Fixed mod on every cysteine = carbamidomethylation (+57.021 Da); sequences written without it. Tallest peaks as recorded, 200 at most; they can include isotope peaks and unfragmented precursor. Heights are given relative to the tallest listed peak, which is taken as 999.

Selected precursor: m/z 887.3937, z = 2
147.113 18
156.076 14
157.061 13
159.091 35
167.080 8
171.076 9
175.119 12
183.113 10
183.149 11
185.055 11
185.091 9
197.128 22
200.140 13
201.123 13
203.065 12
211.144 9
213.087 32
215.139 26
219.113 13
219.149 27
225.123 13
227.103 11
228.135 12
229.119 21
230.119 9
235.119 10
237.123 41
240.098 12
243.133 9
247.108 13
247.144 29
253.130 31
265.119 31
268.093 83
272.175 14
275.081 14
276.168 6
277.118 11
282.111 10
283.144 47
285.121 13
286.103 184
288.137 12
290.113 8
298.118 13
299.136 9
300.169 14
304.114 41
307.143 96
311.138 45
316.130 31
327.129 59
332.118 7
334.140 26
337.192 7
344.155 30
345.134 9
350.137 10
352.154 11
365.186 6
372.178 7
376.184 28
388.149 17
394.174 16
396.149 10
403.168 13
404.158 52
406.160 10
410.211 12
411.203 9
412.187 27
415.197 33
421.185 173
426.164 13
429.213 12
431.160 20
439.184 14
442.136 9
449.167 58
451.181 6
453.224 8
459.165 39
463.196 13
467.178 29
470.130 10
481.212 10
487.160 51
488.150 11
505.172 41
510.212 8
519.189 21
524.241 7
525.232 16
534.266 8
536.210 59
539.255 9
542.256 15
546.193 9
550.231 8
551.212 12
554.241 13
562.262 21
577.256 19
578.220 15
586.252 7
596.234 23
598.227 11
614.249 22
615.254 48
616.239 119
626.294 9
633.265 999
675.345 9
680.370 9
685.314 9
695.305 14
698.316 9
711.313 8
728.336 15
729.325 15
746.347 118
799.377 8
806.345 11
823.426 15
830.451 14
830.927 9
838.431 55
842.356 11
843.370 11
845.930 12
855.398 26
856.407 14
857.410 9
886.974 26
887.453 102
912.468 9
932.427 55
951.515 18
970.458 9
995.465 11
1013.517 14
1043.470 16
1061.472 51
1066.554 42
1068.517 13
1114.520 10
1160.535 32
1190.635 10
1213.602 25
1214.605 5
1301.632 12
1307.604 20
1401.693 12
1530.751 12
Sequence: N[Deamidated]STYFVEWIPDNCK
Confidence: confident
Mods: deamidation on N1; Formula: C80H112N18O26S; Calculated mass: 1772.7716 Da; Precursor error: +0.7 ppm; Explained intensity: 67%; Protein match: Tubulin beta chain (g.28965, A0A1B6FQ04); Position in protein: 337-350; Order not fixed by the main ion series: N1-S2
Peak labels: y5+ (633.265); b3-H2O+ (286.103); y3+ (421.185); y5-NH3+ (616.239); y6+ (746.347); y2+ (307.143); y4+ (536.210); int PDN (327.129); b4-H2O+ (449.167); y7+ (932.427); y3-NH3+ (404.158); y8+ (1061.472); int PDNC (487.160); y5-H2O+ (615.254); int YF-CO (283.144); int YF (311.138); int TY-CO (237.123); b3+ (304.114); imm W (159.091); int VEW (415.197); y9+ (1160.535); int PD (213.087); int TY (265.119); int EW (316.130); b4+ (467.178); int FV (247.144); int FVE (376.184); int TYF (412.187); int FV-CO (219.149); b5-H2O+ (596.234); b5+ (614.249); y4-NH3+ (519.189); int FVEW (562.262); int VE (229.119); y10+ (1307.604); y1+ (147.113); y8-H2O+ (1043.470); int TYF-H2O (394.174); y6-NH3+ (729.325); y6-H2O+ (728.336); b6-H2O+ (695.305); int WI (300.169); int NC (275.081); int WI-CO (272.175); a4+ (439.184); int EW-H2O (298.118); int VE-CO (201.123); int TY-H2O (247.108); b2+ (203.065); int EWI (429.213); b2-H2O+ (185.055); b7+ (842.356); int IP-CO (183.149); int IP (211.144); int PD-CO (185.091); int EWI-H2O (411.203); y2-NH3+ (290.113); a5+ (586.252)

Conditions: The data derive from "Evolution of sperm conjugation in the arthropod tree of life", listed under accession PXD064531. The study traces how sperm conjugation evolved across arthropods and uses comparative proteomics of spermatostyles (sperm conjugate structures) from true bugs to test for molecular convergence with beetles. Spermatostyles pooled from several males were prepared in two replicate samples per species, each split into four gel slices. Experimental condition: organism: Cuerna striata; material: spermatostyles (pooled from several males); extract: SDS-PAGE gel slice, in-gel tryptic digest; fraction: gel slice 4. Protease: trypsin. Mass spectrometer used: Orbitrap Fusion Lumos.